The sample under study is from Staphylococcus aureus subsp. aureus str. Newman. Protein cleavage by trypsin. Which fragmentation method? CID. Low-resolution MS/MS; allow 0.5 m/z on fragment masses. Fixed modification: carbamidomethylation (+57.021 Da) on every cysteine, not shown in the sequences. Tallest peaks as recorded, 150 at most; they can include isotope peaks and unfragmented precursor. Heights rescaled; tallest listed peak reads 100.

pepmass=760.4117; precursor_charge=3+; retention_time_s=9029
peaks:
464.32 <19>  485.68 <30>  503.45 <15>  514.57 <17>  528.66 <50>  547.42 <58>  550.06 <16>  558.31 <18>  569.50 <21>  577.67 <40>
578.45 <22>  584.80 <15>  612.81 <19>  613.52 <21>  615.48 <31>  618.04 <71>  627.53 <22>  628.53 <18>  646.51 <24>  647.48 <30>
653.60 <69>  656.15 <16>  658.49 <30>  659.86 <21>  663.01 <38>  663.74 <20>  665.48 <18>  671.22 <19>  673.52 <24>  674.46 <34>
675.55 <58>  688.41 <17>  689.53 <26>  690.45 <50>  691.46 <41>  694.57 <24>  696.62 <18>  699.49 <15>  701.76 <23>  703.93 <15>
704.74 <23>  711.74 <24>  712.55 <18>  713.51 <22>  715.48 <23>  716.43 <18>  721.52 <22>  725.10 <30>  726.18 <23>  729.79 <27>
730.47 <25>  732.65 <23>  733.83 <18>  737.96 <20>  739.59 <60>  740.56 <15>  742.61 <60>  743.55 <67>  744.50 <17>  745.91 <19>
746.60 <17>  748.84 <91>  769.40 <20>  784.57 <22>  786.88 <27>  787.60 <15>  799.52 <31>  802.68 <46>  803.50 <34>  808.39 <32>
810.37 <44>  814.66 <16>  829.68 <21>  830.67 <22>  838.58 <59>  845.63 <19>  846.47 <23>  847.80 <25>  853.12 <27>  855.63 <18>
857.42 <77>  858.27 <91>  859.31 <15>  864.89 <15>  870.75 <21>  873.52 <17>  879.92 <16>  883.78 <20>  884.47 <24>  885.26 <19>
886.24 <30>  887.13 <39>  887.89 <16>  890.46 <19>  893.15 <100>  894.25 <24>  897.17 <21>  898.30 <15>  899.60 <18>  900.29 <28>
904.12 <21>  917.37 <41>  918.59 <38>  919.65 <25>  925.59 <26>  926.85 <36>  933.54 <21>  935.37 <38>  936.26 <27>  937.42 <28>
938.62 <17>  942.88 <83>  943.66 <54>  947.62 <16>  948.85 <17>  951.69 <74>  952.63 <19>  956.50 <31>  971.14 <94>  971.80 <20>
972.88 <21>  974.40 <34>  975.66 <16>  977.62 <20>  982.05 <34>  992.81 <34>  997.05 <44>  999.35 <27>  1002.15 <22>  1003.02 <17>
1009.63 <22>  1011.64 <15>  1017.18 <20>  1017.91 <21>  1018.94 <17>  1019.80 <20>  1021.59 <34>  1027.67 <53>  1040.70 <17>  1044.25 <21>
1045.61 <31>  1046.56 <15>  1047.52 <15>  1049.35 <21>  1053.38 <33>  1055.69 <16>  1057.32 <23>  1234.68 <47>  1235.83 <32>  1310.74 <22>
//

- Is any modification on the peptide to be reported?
  No, nothing to report.

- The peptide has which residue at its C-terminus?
  Arginine, written R.

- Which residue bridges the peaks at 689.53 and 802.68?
  For a gap of 113.15, the match is leucine or isoleucine (L/I), with residue mass 113.08.

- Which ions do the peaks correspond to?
  y4 at 547.42, y5 at 675.55, y6 at 838.58, y7 at 951.69, y10^2 at 618.04, y11^2 at 653.60, y13^2 at 739.59, y16^2 at 917.37, b6 at 689.53, b7 at 802.68, b10 at 1045.61, b12^2 at 615.48, b14^2 at 721.52, b19^2 at 1053.38, y5-NH3 at 658.49, b7-H2O at 784.57, b8-H2O at 855.63, y7 isotope at 952.63, b10 isotope at 1046.56

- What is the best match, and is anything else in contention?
  EFGIELIATAPSVIYQCVLR, firm, 99%